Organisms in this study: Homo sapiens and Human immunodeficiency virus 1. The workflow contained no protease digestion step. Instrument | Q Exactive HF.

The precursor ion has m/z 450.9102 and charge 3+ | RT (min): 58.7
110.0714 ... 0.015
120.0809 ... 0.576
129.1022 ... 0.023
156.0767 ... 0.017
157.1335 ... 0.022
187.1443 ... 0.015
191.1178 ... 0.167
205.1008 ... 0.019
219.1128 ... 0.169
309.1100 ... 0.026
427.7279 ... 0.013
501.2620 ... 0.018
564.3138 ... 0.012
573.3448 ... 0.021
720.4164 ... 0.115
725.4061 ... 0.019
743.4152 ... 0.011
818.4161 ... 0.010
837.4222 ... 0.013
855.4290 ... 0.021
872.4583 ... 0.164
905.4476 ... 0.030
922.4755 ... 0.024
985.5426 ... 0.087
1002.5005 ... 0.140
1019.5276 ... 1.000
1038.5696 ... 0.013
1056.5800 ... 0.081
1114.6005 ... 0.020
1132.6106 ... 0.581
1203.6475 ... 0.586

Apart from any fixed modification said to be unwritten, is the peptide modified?
Nope.

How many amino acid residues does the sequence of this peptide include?
Residue count: 11.

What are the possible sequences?
FAIPSDRLREF
Assignment confidence: confident

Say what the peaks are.
1019.5276 = y8, 1203.6475 = y10, 1132.6106 = y9, 120.0809 = imm(F), 219.1128 = b2, 191.1178 = a2, 1002.5005 = y8-NH3, 720.4164 = y5, 905.4476 = y7-NH3, 922.4755 = y7, 1114.6005 = y9-H2O, 725.4061 = int(PSDRLR), 501.2620 = y8-H2O 2+, 564.3138 = y4, 818.4161 = y6-NH3

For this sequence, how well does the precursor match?
The calculated value is m/z 450.9103, and the resulting error is -0.3 ppm.

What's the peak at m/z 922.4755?
The m/z 922.4755 peak is y7, meaning the last 7 residues (SDRLREF), charge 1+.